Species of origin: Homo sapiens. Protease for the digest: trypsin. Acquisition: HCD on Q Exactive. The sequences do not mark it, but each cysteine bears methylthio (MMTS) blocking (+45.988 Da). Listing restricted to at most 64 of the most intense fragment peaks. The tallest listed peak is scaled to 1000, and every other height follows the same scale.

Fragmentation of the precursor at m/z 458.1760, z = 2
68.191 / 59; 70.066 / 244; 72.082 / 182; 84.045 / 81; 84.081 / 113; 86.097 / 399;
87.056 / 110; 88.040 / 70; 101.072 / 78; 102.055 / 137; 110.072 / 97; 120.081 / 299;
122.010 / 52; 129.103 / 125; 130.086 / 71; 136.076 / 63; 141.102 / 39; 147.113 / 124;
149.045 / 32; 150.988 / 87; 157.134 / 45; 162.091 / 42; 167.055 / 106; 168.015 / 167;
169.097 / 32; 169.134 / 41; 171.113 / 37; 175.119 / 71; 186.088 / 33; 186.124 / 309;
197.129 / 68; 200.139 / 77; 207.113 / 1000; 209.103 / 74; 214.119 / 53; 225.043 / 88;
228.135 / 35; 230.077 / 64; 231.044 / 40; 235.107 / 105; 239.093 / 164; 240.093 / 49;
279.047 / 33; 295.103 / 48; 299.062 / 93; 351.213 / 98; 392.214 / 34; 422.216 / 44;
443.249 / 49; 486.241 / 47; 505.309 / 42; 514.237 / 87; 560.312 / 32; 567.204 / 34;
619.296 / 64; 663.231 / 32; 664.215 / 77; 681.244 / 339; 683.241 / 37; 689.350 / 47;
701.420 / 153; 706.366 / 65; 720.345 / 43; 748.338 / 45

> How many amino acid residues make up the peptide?
Residues: 7.

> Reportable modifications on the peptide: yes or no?
No.

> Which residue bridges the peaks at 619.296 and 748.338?
The gap amounts to 129.042; the matching residue is glutamate (E) at residue mass 129.043.

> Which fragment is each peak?
84.05 (Imm-E-H2O); 87.06 (Imm-N); 102.06 (Imm-E); 120.08 (Imm-F); 168.02 (y1); 207.11 (a2); 235.11 (b2); 279.05 (y2-H2O); 514.24 (internal NRNE); 567.20 (y4); 619.30 (b5); 663.23 (y5-H2O); 664.22 (y5-NH3); 681.24 (y5); 720.35 (a6); 748.34 (b6)

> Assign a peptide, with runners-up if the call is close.
SFNRNEC
Assignment confidence: fairly confident

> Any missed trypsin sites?
1: after R4.

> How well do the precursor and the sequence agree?
Using the theoretical m/z of 458.1760, one obtains an error of 0.0 ppm.

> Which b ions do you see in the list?
b2, b5 and b6.